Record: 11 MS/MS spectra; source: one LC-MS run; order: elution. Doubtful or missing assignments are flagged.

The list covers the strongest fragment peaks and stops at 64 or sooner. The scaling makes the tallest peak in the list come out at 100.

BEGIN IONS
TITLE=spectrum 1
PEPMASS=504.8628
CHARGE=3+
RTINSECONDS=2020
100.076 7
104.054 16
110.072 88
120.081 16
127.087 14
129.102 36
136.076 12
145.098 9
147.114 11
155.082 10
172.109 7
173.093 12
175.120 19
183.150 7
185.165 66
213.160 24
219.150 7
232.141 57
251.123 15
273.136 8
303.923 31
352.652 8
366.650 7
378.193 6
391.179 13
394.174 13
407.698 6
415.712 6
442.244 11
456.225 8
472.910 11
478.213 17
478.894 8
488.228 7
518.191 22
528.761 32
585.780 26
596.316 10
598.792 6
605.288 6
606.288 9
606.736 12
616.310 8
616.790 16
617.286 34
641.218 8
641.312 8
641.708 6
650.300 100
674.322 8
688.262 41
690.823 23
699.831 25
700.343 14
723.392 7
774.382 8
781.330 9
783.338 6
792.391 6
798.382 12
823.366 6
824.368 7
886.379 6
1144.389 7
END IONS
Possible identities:
- HYRDC(+57.02)MGDMDGR: confident
Modified residues: carbamidomethylation on C5; Theoretical neutral mass: 1511.5704 Da; Cleavages seen: 6 of 11
Identified fragments: 110.072 (Imm-H), 232.141 (y2), 688.262 (y11++), 518.191 (b8++), 175.120 (y1), 478.213 (y4), 104.054 (Imm-M), 136.076 (Imm-Y), 606.736 (y10++), 273.136 (a2), 641.218 (b10++), 366.650 (b5++)

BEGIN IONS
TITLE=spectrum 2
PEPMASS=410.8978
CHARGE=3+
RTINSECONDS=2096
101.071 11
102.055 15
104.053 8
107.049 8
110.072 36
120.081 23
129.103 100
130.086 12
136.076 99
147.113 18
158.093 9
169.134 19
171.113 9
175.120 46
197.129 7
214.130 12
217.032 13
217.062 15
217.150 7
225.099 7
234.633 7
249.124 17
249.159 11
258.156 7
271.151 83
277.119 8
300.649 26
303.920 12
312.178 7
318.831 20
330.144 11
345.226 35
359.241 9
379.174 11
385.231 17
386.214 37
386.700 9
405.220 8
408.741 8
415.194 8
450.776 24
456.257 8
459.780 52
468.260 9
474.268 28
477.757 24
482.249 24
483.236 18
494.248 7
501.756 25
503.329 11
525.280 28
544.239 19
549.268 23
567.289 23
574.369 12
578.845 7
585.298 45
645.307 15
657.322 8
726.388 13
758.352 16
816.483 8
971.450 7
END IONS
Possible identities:
- REEELASLKR: probable
Modified residues: none; Theoretical neutral mass: 1229.6728 Da; Cleavages seen: 5 of 9
Identified fragments: 175.120 (y1), 544.239 (b4), 102.055 (Imm-E), 574.369 (y5), 503.329 (y4), 158.093 (y1-NH3), 405.220 (precursor-NH3+++), 415.194 (b3), 657.322 (b5), 258.156 (a2)

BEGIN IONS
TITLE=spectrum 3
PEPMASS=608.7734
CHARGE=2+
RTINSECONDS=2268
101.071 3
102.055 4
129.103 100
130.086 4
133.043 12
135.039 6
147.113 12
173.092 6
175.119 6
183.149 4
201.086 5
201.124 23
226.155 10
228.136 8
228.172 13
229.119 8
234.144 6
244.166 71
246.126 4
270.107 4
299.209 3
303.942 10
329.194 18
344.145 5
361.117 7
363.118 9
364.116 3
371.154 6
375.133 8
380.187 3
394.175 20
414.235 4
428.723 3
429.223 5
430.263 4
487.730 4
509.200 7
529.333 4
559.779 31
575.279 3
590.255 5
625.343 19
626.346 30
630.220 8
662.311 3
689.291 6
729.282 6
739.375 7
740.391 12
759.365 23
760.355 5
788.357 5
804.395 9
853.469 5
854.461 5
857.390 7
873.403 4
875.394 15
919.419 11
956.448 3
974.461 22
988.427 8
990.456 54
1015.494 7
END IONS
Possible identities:
- DIDNPSAEAER: probable
Modified residues: none; Theoretical neutral mass: 1215.5368 Da; Cleavages seen: 6 of 10
Identified fragments: 201.124 (a2), 759.365 (y7), 988.427 (y9), 229.119 (b2), 175.119 (y1), 344.145 (b3), 873.403 (y8), 102.055 (Imm-E), 662.311 (y6), 575.279 (y5), 380.187 (y7++)
Apparently also in the isolation window: VKADC(+57.02)DVSVPK/2 at m/z 609.31, with 147.113 (y1), 228.172 (b2), 244.166 (y2), 299.209 (b3), 414.235 (b4), 430.263 (y4), 529.333 (y5), 689.291 (b6), 788.357 (b7), 804.395 (y7), 875.394 (b8), 919.419 (y8), 974.461 (b9), 990.456 (y9)

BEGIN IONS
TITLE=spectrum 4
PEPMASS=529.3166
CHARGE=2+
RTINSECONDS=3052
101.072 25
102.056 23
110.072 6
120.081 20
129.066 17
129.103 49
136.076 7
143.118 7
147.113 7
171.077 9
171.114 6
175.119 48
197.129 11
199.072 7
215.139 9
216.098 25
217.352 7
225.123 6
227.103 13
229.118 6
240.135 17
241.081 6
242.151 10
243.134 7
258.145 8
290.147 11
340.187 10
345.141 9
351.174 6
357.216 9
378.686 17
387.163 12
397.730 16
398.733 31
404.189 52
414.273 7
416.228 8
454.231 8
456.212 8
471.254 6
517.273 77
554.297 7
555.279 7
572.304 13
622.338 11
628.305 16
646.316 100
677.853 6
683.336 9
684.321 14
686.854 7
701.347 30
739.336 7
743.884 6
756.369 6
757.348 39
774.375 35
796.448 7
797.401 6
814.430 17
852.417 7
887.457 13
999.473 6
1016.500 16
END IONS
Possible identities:
- KEVELVVNK: probable
Modified residues: none; Theoretical neutral mass: 1056.6179 Da; Cleavages seen: 3 of 8
Identified fragments: 129.103 (y1-H2O), 102.056 (Imm-E), 240.135 (b2-H2O), 340.187 (b3-NH3), 357.216 (b3), 258.145 (b2), 147.113 (y1)
Apparently also in the isolation window: TNEKVELQELNDR/3 at m/z 529.94, with 175.119 (y1), 216.098 (b2), 290.147 (y2), 345.141 (b3), 404.189 (y3), 517.273 (y4), 572.304 (b5), 646.316 (y5), 701.347 (b6), 774.375 (y6), 814.430 (b7), 887.457 (y7), 1016.500 (y8)

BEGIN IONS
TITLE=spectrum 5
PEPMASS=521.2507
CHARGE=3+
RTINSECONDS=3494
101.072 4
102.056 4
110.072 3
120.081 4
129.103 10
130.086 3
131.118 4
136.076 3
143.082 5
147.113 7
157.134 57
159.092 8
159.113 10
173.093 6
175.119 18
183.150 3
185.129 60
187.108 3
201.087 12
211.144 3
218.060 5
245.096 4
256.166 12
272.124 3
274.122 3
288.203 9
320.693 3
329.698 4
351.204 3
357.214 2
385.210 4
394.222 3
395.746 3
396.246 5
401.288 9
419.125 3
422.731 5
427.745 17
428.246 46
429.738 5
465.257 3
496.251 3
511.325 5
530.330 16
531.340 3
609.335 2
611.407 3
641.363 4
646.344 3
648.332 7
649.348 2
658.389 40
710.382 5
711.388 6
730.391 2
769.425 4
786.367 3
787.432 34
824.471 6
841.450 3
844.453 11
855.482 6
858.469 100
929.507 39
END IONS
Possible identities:
- LC(+57.02)EEWPVDETKR: probable
Modified residues: carbamidomethylation on C2; Theoretical neutral mass: 1560.7242 Da; Cleavages seen: 4 of 11
Identified fragments: 175.119 (y1), 844.453 (y7), 159.092 (Imm-W), 648.332 (y5), 422.731 (y7++), 102.056 (Imm-E), 274.122 (b2)
Apparently also in the isolation window: LAAEQELIR/2 at m/z 521.80, with 185.129 (b2), 256.166 (b3), 288.203 (y2), 385.210 (b4), 401.288 (y3), 530.330 (y4), 658.389 (y5), 787.432 (y6), 858.469 (y7), 929.507 (y8)

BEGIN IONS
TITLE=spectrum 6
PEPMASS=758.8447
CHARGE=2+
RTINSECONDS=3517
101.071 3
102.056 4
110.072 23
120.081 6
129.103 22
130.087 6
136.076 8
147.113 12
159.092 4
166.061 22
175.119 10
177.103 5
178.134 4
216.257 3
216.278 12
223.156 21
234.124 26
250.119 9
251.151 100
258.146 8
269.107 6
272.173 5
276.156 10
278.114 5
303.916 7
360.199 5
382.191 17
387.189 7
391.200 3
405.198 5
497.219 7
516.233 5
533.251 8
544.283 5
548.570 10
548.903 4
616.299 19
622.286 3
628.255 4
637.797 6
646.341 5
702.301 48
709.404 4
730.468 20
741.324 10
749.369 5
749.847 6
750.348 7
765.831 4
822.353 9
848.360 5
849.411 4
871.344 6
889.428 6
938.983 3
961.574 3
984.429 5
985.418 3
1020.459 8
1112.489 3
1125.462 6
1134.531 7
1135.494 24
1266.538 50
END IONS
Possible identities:
- LHMDMENLQEEK: confident
Modified residues: none; Theoretical neutral mass: 1515.6698 Da; Cleavages seen: 10 of 11
Identified fragments: 251.151 (b2), 1266.538 (y10), 702.301 (y11++), 1135.494 (y9), 110.072 (Imm-H), 129.103 (y1-H2O), 223.156 (a2), 382.191 (b3), 147.113 (y1), 276.156 (y2), 1020.459 (y8), 533.251 (y4), 258.146 (y2-H2O), 387.189 (y3-H2O), 497.219 (b4), 889.428 (y7), 871.344 (b7), 269.107 (internal-HM), 130.087 (y1-NH3), 405.198 (y3), 984.429 (b8), 646.341 (y5), 516.233 (y4-NH3), 102.056 (Imm-E), 628.255 (b5), 101.071 (Imm-Q), 1112.489 (b9)

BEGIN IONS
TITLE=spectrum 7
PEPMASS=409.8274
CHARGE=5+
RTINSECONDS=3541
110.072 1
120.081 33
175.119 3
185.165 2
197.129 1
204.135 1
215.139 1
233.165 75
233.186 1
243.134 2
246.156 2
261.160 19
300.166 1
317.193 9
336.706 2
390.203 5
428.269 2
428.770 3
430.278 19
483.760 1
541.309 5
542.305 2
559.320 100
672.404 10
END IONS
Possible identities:
- LPNLRPGTTYHVEVHGVR: possible
Identified fragments: 175.119 (y1), 110.072 (Imm-H)

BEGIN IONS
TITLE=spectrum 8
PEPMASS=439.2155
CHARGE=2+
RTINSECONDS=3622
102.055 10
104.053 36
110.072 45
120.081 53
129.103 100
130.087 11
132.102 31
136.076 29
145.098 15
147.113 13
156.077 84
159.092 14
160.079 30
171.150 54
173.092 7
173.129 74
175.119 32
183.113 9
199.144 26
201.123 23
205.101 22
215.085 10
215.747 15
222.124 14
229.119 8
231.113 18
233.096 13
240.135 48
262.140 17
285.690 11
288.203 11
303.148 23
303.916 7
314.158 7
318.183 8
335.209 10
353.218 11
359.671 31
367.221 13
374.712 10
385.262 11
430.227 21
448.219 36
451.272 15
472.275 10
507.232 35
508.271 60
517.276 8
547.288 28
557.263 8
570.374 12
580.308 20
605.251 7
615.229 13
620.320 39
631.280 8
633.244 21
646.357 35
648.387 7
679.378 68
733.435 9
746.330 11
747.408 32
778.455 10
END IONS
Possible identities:
- FTHSC(+57.02)LL: probable
Modified residues: carbamidomethylation on C5; Theoretical neutral mass: 876.4164 Da; Cleavages seen: 2 of 6
Identified fragments: 120.081 (Imm-F), 110.072 (Imm-H), 132.102 (y1), 633.244 (b5), 231.113 (b2-H2O), 615.229 (b5-H2O), 746.330 (b6), 605.251 (a5)
Apparently also in the isolation window: MTVVWDK/2 at m/z 439.73, with 147.113 (y1), 233.096 (b2), 262.140 (y2), 448.219 (y3), 547.288 (y4), 646.357 (y5), 747.408 (y6)

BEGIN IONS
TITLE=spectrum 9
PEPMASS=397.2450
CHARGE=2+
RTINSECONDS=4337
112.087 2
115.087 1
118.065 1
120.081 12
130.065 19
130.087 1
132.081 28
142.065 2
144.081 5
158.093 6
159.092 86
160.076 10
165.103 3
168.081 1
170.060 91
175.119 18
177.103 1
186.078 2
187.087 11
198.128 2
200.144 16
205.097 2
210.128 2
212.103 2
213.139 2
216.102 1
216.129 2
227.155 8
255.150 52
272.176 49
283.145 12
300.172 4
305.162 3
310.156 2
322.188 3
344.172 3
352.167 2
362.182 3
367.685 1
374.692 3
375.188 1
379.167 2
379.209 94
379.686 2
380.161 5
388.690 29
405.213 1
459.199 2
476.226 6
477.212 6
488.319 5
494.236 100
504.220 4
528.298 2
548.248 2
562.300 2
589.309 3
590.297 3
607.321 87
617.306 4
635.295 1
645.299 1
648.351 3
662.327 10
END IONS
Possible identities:
- SSLLFVK: possible
Identified fragments: 120.081 (Imm-F), 130.087 (y1-NH3)

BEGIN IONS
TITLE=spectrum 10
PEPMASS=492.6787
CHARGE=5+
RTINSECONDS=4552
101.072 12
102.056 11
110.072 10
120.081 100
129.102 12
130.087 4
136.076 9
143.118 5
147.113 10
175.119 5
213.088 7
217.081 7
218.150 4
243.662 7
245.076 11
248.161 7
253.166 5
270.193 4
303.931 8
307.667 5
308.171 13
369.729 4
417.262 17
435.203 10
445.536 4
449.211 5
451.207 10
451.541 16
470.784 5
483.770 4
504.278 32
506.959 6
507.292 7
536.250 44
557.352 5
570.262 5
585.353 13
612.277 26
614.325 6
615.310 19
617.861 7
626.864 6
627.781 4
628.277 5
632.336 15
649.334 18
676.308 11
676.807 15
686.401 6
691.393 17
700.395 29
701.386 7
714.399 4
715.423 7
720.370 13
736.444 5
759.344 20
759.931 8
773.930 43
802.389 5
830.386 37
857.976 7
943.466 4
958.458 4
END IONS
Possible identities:
- IGHPKPALLHSTFFPALQGAQTK: probable
Modified residues: none; Theoretical neutral mass: 2458.3485 Da; Cleavages seen: 9 of 22
Identified fragments: 120.081 (Imm-F), 773.930 (b14++), 504.278 (y5), 700.395 (b13++), 615.310 (y6-NH3), 691.393 (b13-H2O++), 632.336 (y6), 308.171 (b3), 101.072 (Imm-Q), 129.102 (y1-H2O), 147.113 (y1), 110.072 (Imm-H), 857.976 (b16++), 617.861 (b12-H2O++), 248.161 (y2), 614.325 (y6-H2O), 626.864 (b12++), 143.118 (a2), 307.667 (y6-H2O++), 130.087 (y1-NH3)
Apparently also in the isolation window: REYYFAITMER/3 at m/z 493.57, with 175.119 (y1), 435.203 (y3), 449.211 (b3), 536.250 (y4), 612.277 (b4), 649.334 (y5), 720.370 (y6), 759.344 (b5), 830.386 (b6), 943.466 (b7)

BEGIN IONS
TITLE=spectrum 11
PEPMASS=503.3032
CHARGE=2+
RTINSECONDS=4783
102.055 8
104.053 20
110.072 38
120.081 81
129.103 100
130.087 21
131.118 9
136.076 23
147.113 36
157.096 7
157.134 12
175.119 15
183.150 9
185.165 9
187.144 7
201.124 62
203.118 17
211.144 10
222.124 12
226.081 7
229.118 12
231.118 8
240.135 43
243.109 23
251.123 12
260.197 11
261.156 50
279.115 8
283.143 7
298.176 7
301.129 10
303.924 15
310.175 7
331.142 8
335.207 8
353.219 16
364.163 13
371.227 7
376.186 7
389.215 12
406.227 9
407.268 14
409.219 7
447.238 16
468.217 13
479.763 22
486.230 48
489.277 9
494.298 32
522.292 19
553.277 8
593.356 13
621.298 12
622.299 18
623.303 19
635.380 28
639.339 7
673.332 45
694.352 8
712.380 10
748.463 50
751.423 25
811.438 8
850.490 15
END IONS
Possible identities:
- EKLLDFIK: confident
Modified residues: none; Theoretical neutral mass: 1004.5906 Da; Cleavages seen: 6 of 7
Identified fragments: 129.103 (y1-H2O), 120.081 (Imm-F), 748.463 (y6), 240.135 (b2-H2O), 147.113 (y1), 494.298 (precursor-H2O++), 635.380 (y5), 130.087 (y1-NH3), 522.292 (y4), 353.219 (b3-H2O), 407.268 (y3), 260.197 (y2), 102.055 (a1), 371.227 (b3), 376.186 (internal-LDF)

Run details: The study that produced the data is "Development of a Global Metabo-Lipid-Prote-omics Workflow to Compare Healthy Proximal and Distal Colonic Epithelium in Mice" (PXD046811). Origin (species): Mus musculus. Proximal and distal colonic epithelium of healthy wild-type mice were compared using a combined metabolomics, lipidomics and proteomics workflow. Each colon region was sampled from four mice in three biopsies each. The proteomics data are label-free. The peptides come from proteins digested with trypsin. Mass spectrometer: Q Exactive HF-X. Fragmentation method: HCD.